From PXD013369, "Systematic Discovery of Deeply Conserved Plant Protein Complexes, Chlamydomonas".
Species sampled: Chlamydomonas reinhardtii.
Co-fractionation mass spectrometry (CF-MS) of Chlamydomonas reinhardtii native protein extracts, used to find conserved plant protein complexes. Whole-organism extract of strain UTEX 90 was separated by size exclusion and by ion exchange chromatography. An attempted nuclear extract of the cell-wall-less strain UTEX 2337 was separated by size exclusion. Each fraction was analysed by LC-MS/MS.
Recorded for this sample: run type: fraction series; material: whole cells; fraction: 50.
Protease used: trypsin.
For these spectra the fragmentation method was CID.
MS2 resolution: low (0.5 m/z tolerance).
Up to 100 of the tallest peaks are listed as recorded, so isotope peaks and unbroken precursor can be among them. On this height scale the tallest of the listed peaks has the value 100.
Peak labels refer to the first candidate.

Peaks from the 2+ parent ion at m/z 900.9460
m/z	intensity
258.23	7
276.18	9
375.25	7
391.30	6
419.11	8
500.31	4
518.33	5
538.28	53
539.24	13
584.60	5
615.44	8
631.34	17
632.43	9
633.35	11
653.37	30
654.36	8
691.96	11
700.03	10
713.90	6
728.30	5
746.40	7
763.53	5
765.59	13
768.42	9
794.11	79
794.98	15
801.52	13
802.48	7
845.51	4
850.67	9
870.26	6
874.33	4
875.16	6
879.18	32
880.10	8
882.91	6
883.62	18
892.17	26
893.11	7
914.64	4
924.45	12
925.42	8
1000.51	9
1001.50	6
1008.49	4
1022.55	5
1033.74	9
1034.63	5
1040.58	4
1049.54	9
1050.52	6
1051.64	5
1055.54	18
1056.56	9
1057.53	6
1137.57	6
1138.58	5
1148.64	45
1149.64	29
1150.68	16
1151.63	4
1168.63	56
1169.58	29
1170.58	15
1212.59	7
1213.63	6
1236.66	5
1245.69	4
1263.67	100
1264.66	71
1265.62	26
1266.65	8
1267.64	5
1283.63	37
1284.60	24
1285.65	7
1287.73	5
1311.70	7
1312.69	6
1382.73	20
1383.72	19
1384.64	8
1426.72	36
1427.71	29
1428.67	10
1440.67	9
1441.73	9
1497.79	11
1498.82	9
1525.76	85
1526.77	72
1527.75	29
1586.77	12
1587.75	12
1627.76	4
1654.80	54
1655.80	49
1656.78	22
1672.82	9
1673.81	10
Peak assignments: y2 +EK 276.18, y3 +V 375.25, y4 +Y 538.28, y5 +D 653.37, y6 +D 768.42, y7 +R 924.45, y8 +M 1055.54, y9 +L 1168.63, y10 +D 1283.63, y11 +V 1382.73, y11(2+) 691.96, y12(2+) +F 765.59, y13 +G 1586.77, y13(2+) 794.11, y14(2+) +L 850.67, b5 518.33, b6 +D 633.35, b7 +L 746.40, b9 +MR 1033.74, b10 +D 1148.64, b11 +D 1263.67, b12 +Y 1426.72, b12(2+) 713.90, b13 +V 1525.76, b14 +E 1654.80, y2-H2O 258.23, b5-H2O 500.31, b6-H2O 615.44, b11-H2O 1245.69, a4 391.30, a13 1497.79, p-H2O(2+) 892.17, y4 isotope 539.24, y5 isotope 654.36, y7 isotope 925.42, b9 isotope 1034.63, y8 isotope 1056.56, b10 isotope 1149.64, y9 isotope 1169.58, b11 isotope 1264.66, y10 isotope 1284.60, y11 isotope 1383.72, b12 isotope 1427.71, b13 isotope 1526.77, y13 isotope 1587.75, b14 isotope 1655.80
Suggested sequence: TLGFVDLMRDDYVEK, very strong
Mods: none; Formula: C80H125N19O26S; Monoisotopic mass: 1799.8764 Da; Intensity explained: 71%; Bonds covered: 14 of 14; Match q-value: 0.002; Protein's organism: Chlamydomonas reinhardtii; Specificity: one end was not made by the enzyme